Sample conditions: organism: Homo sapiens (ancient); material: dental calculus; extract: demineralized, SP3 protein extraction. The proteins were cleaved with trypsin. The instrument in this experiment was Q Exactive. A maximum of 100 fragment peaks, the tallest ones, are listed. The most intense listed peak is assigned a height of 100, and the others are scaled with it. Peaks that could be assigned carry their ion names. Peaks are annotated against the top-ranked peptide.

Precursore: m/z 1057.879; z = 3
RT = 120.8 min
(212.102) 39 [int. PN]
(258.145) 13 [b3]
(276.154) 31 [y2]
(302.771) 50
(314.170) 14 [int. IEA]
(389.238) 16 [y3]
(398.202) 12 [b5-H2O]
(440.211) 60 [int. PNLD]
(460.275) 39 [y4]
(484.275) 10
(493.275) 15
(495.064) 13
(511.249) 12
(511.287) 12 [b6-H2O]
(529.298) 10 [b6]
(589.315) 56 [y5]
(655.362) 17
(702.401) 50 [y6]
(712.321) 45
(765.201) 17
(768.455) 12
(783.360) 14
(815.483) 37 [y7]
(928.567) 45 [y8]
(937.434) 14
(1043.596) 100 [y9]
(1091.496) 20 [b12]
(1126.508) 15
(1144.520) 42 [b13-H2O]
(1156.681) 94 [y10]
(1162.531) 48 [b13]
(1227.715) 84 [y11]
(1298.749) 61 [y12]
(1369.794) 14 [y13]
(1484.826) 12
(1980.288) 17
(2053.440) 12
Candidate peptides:
#1 GLSTGLGDEGGFAPNLDSNAAALDLIIEAIEK, 99%
Modifications: none | Elemental formula: C138H223N35O50 | Monoisotopic mass: 3170.5983 Da | Intensity explained: 76% | Precursor neutral mass: 3170.615 Da | Order taken from the database: G1-S3, T4-L6, G7-F12, P14-N19, E31-K32